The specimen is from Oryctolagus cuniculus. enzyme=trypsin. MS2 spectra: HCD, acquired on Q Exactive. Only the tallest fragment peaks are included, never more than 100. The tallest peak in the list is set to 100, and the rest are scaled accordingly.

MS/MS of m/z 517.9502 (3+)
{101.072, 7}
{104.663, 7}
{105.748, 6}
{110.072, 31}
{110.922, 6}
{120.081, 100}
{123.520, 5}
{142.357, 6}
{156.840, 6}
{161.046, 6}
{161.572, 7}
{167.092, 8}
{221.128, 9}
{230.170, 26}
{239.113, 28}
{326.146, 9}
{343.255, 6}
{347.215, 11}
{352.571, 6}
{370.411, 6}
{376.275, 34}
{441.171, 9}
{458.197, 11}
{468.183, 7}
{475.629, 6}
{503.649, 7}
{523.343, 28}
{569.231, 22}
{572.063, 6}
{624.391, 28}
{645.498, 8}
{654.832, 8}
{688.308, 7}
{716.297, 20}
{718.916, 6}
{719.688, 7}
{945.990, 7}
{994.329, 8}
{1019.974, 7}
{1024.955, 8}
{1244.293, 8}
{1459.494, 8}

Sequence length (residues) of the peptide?
11 amino acid residues.

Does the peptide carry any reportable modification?
Yes, this peptide carries a TMT 6/10/11-plex tag on K11.

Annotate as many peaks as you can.
376.28  y(1) +K[TMT6plex]
523.34  y(2) +F
624.39  y(3) +T
239.11  b(2) +TH
326.15  b(3) +S
441.17  b(4) +D
569.23  b(5) +Q
716.30  b(6) +F
688.31  a(6)
468.18  int. HSDQ
101.07  Imm-Q
110.07  Imm-H
120.08  Imm-F
230.17  intact tag

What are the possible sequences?
  THSDQFLVTFK[TMT6plex] - confident, 99%